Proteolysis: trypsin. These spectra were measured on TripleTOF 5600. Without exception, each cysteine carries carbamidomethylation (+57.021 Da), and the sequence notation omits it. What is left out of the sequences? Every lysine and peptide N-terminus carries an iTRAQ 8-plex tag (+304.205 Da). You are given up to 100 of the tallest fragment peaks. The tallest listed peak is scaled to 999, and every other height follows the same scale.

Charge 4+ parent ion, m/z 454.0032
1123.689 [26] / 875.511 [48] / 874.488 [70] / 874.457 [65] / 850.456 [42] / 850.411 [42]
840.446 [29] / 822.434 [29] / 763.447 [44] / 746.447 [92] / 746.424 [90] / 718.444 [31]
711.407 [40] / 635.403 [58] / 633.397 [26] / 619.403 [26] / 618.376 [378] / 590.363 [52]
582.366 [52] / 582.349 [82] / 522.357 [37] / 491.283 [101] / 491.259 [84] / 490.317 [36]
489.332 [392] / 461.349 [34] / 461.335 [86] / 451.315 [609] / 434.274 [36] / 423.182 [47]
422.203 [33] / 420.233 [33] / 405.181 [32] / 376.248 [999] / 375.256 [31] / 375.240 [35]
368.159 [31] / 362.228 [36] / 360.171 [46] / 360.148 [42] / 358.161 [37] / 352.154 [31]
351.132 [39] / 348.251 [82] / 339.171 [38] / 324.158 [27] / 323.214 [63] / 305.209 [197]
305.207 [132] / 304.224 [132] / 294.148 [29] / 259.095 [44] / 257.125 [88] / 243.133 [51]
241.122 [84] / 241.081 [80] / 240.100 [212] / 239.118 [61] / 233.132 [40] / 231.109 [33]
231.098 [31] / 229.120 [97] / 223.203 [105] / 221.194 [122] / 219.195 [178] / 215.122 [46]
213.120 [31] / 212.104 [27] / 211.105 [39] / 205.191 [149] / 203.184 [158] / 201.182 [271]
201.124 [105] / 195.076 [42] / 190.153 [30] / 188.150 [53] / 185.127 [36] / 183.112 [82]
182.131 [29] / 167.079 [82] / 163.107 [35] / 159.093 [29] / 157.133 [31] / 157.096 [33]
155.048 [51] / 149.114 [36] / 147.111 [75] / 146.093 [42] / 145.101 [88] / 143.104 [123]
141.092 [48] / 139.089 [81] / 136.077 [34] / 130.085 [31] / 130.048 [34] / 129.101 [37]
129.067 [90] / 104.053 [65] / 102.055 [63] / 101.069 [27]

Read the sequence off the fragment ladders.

Precursor (4+) at m/z 454.0032: neutral mass 1811.984 Da.

Reading the y ions from the C-terminus, with water plus a proton (19.018) as the start:
y1 451.315: +432.297 = K(+304.21)
y2 582.366: +131.051 = M
y3 711.407: +129.041 = E
y4 840.446: +129.039 = E
Step from the last y ion to MH+: 972.54 = a gap, not read here

b series, read from the N-terminus, beginning at a proton (1.007):
b1 376.248: +375.241 = A with the terminal +304.21
b2 489.332: +113.084 = L/I
b3 618.376: +129.044 = E
b4 746.424: +128.048 = Q
b5 874.488: +128.064 = Q

Joining the ladders at b 874.488 and y 840.446: 99.06 = V

This spectrum was matched to ALEQQVEEMK, which has a computed mass of 1811.991 Da. The steps do not tell L from I, so the letters chosen there are not shown by the ladders.

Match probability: 99%
Labelled peaks: 376.248 (b1+), 451.315 (y1+), 489.332 (b2+), 618.376 (b3+), 305.209 (intact tag), 746.424 (b4+), 461.335 (a2+), 348.251 (a1+), 874.488 (b5+), 104.053 (Imm-M), 102.055 (Imm-E), 582.366 (y2+), 711.407 (y3+), 358.161 (internal-VEE), 822.434 (y4-H2O+), 840.446 (y4+), 101.069 (Imm-Q)